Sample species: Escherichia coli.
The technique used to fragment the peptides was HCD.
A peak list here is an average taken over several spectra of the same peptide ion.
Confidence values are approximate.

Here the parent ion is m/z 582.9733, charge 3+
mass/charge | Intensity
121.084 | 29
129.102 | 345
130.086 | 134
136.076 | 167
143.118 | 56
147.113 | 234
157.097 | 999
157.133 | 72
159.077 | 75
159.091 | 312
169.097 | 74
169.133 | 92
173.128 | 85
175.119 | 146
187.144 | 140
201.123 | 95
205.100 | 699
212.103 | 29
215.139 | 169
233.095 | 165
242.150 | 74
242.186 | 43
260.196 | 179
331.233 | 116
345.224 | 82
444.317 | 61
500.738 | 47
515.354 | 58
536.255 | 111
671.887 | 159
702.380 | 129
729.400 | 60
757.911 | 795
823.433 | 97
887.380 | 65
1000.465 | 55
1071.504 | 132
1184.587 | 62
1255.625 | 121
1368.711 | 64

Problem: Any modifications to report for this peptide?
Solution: None.

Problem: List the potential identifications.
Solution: TMGDATRGEEAIALALK
Certainty: very strong

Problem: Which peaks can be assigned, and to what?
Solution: y1-H2O (129.10), y1-NH3 (130.09), y1 (147.11), a2 (205.10), b2 (233.10), y2-H2O (242.19), y2 (260.20), y3 (331.23), y4 (444.32), y5 (515.35), y13^2 (671.89), y14^2 (729.40), y15^2 (757.91), y16^2 (823.43)

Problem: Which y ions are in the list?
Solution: y1, y2, y3, y4, y5, y13, y14, y15 and y16.